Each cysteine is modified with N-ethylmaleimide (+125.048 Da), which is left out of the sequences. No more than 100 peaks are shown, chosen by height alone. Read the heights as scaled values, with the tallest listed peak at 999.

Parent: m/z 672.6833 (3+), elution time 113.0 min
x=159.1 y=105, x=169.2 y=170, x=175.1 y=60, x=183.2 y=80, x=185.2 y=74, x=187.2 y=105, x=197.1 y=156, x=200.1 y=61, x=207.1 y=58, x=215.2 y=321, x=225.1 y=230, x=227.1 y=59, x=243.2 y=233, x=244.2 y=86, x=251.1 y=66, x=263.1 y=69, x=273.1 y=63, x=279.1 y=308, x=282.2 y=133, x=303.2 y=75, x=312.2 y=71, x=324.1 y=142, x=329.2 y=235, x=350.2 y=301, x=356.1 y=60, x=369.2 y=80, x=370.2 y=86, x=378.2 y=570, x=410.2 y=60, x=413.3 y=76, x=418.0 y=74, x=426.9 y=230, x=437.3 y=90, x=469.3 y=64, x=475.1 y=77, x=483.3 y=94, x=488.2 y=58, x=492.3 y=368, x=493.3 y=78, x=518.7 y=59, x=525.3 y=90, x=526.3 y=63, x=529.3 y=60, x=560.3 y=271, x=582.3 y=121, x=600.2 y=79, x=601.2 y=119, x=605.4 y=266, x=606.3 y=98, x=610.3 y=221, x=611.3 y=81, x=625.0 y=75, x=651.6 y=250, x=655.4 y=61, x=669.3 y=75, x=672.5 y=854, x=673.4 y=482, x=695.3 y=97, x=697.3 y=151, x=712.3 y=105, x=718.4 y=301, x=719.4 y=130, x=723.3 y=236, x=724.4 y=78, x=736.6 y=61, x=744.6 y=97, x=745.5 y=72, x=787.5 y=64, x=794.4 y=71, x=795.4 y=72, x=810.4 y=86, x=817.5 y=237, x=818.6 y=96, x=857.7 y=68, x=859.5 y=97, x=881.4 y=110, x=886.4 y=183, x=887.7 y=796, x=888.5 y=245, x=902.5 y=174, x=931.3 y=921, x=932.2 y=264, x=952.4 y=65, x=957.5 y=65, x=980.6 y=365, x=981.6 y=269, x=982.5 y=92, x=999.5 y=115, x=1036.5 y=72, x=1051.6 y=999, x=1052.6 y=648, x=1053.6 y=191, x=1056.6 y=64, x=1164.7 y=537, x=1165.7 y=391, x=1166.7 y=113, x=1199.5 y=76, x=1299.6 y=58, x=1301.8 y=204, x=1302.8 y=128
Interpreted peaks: 159.1 [imm(W)]; 175.1 [y1]; 215.2 [a2]; 225.1 [b2-H2O]; 243.2 [b2]; 282.2 [b3-H2O]; 303.2 [y5^2+]; 312.2 [y3-NH3]; 329.2 [y3]; 426.9 [b8^2+]; 483.3 [b9^2+]; 492.3 [y4]; 493.3 [y4 isotope]; 518.7 [b10^2+]; 529.3 [b6]; 600.2 [b11^2+]; 605.4 [y5]; 606.3 [y5 isotope]; 651.6 [y11^2+]; 697.3 [b7-H2O or b13-H2O^2+]; 718.4 [y6]; 719.4 [y6 isotope]; 744.6 [y12^2+]; 817.5 [y7]; 818.6 [y7 isotope]; 887.7 [y16^2+]; 931.3 [y17^2+]; 980.6 [y8]; 981.6 [y8 isotope]; 1036.5 [b10]; 1051.6 [y9]; 1052.6 [y9 isotope]; 1164.7 [y10]; 1165.7 [y10 isotope]; 1199.5 [b11]; 1301.8 [y11]; 1302.8 [y11 isotope]
Leading candidate: [+42.0106]-LSGGGDWHIAYVLLYGPR
Confidence: 0.80
Also possible: nothing close
Precursor neutral mass: 2015.028 Da

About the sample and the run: Species listed for the study: Homo sapiens and Mus musculus. Sample details: extract: in-gel tryptic digest. Proteolysis was carried out with trypsin. Measured on Orbitrap Fusion Lumos (HCD). Fragment masses are of low resolution, good to about 0.5 m/z.